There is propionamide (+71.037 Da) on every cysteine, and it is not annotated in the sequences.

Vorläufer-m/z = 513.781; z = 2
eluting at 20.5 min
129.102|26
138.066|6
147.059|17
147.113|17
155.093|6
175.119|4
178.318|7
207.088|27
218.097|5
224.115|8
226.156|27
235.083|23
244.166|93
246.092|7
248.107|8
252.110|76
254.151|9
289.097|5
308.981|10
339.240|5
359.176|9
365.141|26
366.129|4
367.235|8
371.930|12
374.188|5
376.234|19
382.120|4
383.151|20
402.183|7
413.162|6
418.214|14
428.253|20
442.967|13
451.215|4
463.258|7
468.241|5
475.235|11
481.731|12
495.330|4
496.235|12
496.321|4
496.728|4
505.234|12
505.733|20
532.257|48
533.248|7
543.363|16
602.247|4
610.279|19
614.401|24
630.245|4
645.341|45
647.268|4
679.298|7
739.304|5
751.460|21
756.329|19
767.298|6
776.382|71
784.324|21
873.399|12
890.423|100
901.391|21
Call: TCHAAIIAR (0.90)
PTMs: only the fixed ones | Chemical formula: C43H75N15O12S | Monoisotopic mass: 1025.5440 Da | Intensity explained: 10% | Bond coverage: 5 of 8 | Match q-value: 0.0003 | Residues the ladder does not order: A5-A8
Fragment matches:
175.12 y_1
543.36 y_5
614.40 y_6
751.46 y_7
376.23 y_7(2+)
463.26 y_8(2+)
413.16 b_3
248.11 a_2
Apparently also in the isolation window: HNMLGGCPK/2 at m/z 514.25, with y_1 147.11, y_2 244.17, b_2 252.11, b_3 383.15, y_3 418.21, y_4 475.24, b_4 496.24, y_5 532.26, b_6 610.28, y_6 645.34, y_7 776.38, b_7 784.32, y_8 890.42

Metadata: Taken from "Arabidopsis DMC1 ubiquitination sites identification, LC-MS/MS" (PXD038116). Digestion protease: trypsin. Instrument of acquisition: Orbitrap Fusion Lumos.